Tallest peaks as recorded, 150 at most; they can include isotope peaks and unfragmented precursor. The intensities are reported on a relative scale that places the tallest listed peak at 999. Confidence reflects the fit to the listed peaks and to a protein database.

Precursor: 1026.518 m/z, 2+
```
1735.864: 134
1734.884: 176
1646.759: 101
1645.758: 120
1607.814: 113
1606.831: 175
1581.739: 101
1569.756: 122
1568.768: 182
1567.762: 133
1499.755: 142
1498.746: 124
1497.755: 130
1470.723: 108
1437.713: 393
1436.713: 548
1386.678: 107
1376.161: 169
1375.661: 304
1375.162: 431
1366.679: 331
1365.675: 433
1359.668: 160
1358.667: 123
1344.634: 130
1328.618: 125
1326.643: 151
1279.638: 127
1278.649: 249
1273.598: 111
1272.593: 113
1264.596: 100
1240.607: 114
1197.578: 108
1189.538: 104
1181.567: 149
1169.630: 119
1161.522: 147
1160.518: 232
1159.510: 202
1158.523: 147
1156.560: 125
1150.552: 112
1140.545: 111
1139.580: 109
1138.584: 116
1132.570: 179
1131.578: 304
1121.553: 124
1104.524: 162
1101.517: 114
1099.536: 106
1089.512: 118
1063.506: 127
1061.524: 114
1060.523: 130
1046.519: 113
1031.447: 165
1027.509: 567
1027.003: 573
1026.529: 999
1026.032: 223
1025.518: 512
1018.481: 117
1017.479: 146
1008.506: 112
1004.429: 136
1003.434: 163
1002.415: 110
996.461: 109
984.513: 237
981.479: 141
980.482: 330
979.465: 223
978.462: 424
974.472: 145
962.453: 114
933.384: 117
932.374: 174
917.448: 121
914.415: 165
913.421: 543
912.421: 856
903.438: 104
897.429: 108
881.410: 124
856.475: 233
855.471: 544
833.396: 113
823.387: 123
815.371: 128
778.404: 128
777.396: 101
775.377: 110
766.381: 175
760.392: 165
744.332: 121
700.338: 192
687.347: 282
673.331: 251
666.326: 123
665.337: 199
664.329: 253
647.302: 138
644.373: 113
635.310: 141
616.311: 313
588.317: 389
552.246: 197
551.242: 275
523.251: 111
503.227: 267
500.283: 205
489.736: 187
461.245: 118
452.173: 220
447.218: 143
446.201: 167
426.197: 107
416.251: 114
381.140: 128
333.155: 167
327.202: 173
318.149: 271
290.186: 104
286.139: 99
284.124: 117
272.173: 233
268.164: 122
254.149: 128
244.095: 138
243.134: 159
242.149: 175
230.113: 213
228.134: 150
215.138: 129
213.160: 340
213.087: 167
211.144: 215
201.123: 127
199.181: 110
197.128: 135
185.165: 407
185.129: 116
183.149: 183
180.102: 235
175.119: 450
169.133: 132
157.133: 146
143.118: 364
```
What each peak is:
a1: 143.118
y1: 175.119
int GIA: 242.149
b2-64: 254.149
int PAV: 268.164
b2: 318.149
b3: 446.201
b4: 503.227
y5: 588.317
b5: 616.311
b6: 687.347
y8: 855.471
y8 iso1: 856.475
b8-18: 903.438
y9: 984.513
y10: 1131.578
b10: 1197.578
y11: 1278.649
y13: 1436.713
y13 iso1: 1437.713
y15: 1606.831
y16: 1734.884
ID: (cam)-LM(ox)QGIASFFEPAVNVAER (confidence 90%)
Chemical formula: C91H142N24O28S; Calculated mass: 2051.0146 Da; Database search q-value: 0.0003; Neutral mass: 2051.021 Da

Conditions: Experimental condition: organism: Synechococcus; treatment: cyanophage infection. Digestion enzyme: trypsin. Instrument used: Q Exactive. Fragmentation used: HCD.